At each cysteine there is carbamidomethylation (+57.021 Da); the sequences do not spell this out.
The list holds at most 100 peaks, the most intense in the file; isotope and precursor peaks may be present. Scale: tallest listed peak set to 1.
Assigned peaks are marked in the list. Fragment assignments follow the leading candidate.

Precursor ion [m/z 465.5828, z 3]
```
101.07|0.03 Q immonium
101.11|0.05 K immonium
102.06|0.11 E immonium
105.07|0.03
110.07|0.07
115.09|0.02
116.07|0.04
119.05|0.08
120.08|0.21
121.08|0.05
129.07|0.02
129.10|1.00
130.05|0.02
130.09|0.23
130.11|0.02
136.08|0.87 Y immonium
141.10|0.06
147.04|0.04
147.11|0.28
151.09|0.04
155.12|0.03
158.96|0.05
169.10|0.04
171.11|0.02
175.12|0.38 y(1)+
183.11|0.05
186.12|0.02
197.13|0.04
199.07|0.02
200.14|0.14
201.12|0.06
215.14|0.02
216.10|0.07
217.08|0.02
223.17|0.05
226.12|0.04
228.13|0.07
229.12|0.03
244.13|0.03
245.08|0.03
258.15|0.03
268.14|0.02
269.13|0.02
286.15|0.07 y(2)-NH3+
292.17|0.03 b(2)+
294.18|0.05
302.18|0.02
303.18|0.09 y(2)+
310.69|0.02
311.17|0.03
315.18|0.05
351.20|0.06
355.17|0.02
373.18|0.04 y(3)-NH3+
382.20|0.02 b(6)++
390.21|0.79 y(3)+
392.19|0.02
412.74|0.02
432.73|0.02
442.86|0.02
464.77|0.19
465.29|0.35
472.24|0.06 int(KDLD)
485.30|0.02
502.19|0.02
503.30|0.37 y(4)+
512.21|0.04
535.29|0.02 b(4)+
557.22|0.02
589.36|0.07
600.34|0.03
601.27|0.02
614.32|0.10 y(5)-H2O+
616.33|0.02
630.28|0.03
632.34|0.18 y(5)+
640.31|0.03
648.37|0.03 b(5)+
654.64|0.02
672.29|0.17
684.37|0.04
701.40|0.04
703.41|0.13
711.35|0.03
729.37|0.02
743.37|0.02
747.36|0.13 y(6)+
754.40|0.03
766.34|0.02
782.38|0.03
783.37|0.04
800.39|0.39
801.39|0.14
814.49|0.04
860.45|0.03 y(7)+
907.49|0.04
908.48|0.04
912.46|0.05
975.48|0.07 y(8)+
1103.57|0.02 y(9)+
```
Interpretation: YKKDLDELSQR (0.99)
Mods: none
Chemical formula: C60H99N17O21
Calculated monoisotopic mass: 1393.7201 Da
Precursor error: +4.6 ppm
Intensity explained: 38%
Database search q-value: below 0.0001
Protein match: NAD nucleotidase (nadN, A0AAE6ISJ6)
Stretches of unproven order: Y1-K2

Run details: Recorded for this sample: material: cell pellet. Enzyme used for proteolysis: trypsin. The instrument was Q Exactive.